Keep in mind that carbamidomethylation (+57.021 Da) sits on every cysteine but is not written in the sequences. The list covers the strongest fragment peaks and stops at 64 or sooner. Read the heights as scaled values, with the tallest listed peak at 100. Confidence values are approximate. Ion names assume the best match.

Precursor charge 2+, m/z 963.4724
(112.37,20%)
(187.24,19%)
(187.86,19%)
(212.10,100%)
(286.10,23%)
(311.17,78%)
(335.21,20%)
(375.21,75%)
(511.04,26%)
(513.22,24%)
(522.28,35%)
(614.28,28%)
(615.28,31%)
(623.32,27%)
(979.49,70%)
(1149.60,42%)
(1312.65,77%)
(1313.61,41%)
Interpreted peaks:
375.21,y_3
522.28,y_4
623.32,y_5
979.49,y_9
1149.60,y_11
1312.65,y_12
614.28,b_6
286.10,b_3-H2O
212.10,internal PN
311.17,internal PNV
Candidate sequences:
  TSDPNVYAVGDIATFPMK, probability 90%
Modifications: none
Elemental formula: C86H132N20O28S
Precursor mass error: +3.2 ppm
Share of listed intensity explained: 73%
Precursor neutral mass: 1924.930 Da
Order not shown by the fragments: T1-V6, A8-V9, G10-A13, P16-K18

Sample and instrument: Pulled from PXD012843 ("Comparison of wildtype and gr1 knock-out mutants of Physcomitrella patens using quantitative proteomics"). The sample material stems from Physcomitrium patens. Experimental condition: material: protonema; treatment: high light; time: 1 h; mixed genotypes: wild type background (plastid roGFP2 sensor line) and gr1 knockout. Digestion: trypsin. The instrument in this experiment was Q Exactive; ions were fragmented by HCD.